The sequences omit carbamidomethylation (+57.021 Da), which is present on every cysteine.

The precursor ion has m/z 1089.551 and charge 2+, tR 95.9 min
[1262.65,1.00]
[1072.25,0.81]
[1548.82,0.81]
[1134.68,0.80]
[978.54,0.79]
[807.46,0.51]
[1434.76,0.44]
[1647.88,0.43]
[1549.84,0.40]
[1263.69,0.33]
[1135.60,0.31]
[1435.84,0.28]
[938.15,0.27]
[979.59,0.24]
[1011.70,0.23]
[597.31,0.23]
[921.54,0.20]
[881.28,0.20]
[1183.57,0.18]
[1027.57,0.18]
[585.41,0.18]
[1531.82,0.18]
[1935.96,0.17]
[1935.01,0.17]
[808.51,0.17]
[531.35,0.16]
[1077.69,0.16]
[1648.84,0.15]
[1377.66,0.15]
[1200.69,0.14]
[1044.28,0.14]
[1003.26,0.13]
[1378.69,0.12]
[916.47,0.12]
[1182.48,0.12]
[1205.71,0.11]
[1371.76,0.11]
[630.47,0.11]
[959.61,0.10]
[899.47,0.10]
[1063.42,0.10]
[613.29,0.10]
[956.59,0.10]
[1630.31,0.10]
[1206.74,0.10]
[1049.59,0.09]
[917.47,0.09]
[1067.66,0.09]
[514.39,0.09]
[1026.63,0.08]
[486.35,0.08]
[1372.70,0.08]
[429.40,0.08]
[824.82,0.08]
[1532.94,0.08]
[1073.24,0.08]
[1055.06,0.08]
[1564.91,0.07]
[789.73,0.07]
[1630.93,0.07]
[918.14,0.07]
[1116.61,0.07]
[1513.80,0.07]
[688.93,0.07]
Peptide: GVFNLVNGDGAGVGNPLSEHPK
Reliability: 0.99
Mods: none
Calculated mass: 2177.0865 Da
Matched intensity: 82%
Bonds covered: 16 of 21
Protein: Putative aldehyde dehydrogenase (SAV2122, Q99SD6)
Measured neutral mass: 2177.087 Da
Order taken from the database: G1-V2, P16-L17, S18-H20, P21-K22
Annotation: 514.39 (b5-NH3) | 531.35 (b5) | 597.31 (y5) | 613.29 (b6-NH3) | 630.47 (b6) | 807.46 (y7) | 808.51 (y7 isotope) | 824.82 (y17^2+) | 881.28 (y18^2+) | 899.47 (b9-NH3) | 916.47 (b9) | 917.47 (b9 isotope) | 921.54 (y8) | 938.15 (y19^2+) | 956.59 (b10-NH3) | 978.54 (y9) | 979.59 (y9 isotope) | 1011.70 (y20^2+) | 1026.63 (b11-H2O) | 1027.57 (b11-NH3) | 1077.69 (y10) | 1116.61 (y11-H2O) | 1134.68 (y11) | 1135.60 (y11 isotope) | 1183.57 (b13-NH3) | 1200.69 (b13) | 1205.71 (y12) | 1206.74 (y12 isotope) | 1262.65 (y13) | 1263.69 (y13 isotope) | 1371.76 (b15) | 1372.70 (b15 isotope) | 1377.66 (y14) | 1378.69 (y14 isotope) | 1434.76 (y15) | 1435.84 (y15 isotope) | 1531.82 (y16-NH3) | 1532.94 (y16-NH3 isotope) | 1548.82 (y16) | 1549.84 (y16 isotope) | 1564.91 (b17-NH3) | 1630.93 (y17-NH3) | 1647.88 (y17) | 1648.84 (y17 isotope) | 1935.01 (b20) | 1935.96 (b20 isotope)

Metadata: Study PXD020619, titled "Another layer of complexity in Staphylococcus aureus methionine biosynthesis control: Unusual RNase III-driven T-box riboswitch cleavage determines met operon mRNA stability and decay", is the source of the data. Source species: Staphylococcus aureus subsp. aureus str. Newman. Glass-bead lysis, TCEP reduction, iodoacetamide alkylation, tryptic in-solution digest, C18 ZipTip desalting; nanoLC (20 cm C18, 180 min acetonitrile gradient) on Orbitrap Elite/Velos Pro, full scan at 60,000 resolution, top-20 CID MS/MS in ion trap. The protein sample was treated with trypsin for digestion. Fragmentation used: CID. Fragments were measured at unit resolution, so match them within 0.5 m/z.